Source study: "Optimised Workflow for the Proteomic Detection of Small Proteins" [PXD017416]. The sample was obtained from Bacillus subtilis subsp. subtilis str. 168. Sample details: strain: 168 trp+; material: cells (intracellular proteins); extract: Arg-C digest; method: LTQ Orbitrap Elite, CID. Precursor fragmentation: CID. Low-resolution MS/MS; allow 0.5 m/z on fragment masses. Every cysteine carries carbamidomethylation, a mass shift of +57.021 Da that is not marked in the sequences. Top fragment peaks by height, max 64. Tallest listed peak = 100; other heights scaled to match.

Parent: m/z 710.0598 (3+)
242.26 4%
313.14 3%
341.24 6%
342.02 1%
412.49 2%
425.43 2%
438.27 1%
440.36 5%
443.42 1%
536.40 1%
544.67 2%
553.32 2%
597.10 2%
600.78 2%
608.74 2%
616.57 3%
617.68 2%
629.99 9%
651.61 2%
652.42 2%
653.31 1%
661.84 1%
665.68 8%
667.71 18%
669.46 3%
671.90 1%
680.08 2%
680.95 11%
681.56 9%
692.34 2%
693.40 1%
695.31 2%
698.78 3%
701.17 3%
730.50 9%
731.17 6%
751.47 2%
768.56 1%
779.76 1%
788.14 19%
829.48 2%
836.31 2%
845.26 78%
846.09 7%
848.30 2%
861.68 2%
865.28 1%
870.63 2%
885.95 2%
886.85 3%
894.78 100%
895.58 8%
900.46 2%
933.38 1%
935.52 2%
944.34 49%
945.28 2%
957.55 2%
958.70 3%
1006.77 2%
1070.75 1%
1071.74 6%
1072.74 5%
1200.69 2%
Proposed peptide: GAIVVNDVEPYTVVAGTPAKK
Posterior probability: 99%
Elemental formula: C96H158N24O30 | Calculated mass: 2127.1576 Da | Mass error: +0.0 ppm | Matched intensity: 71% | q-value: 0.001 | Source protein: 2,3,4,5-tetrahydropyridine-2,6-dicarboxylate N-acetyltransferase (dapH, O34981) | Location: 195-215 | Observed mass: 2127.158 Da | Peptide ends: one end was not made by the enzyme
Annotated peaks:
b3 242.26
b4 341.24
b5 440.36
y12^2 616.57
b12^2 or y18^3 629.99
b7-17 652.42
b7-17 M+1 653.31
y19^3 667.71
b7 669.46
y13^2 680.95
y14^2 730.50
y15^2 788.14
y16^2 845.26
y17^2 894.78
y18^2 944.34